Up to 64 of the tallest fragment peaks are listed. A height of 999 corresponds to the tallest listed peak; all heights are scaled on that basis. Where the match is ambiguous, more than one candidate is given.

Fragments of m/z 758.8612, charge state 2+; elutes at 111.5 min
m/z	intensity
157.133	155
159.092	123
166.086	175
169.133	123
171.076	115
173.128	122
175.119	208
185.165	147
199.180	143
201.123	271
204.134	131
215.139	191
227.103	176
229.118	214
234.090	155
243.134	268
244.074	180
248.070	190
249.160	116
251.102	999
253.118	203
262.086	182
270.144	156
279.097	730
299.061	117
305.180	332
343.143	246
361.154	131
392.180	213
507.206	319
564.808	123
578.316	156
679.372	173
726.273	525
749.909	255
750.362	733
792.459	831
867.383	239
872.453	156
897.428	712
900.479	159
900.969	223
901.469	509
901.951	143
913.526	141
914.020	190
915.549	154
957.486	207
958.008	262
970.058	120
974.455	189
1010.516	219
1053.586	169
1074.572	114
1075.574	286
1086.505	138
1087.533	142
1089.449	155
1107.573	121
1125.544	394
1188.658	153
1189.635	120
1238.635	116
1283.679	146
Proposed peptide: DYLDLFGDSSVTGK 0.99
Chemical formula: C67H101N15O25
Monoisotopic mass: 1515.7093 Da
Precursor mass error: -1.0 ppm
Backbone bonds with an ion: 8 of 13
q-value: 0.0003
Precursor neutral mass: 1515.708 Da
Peptide ends: one end was not made by the enzyme
Residues whose order the peaks leave open: D1-Y2, G7-D8, S9-V11, G13-K14
Fragment annotation:
| m/z | ion |
|---|---|
| 204.134 | y2 +GK |
| 305.180 | y3 +T |
| 578.316 | y6 +SSV |
| 750.362 | y8 +GD |
| 897.428 | y9 +F |
| 1010.516 | y10 +L |
| 1125.544 | y11 +D |
| 1238.635 | y12 +L |
| 279.097 | b2 +DY |
| 392.180 | b3 +L |
| 507.206 | b4 +D |
| 251.102 | a2 |

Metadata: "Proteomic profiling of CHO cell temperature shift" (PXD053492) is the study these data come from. The sample originates from Cricetulus griseus. Sample conditions: strain: CHO-K1 (monoclonal antibody producing); material: cells; medium: SFM-II; treatment: temperature shift to 31 °C. Digestion of the proteins employed trypsin. Fragmentation was carried out by HCD, with Orbitrap Eclipse as the instrument.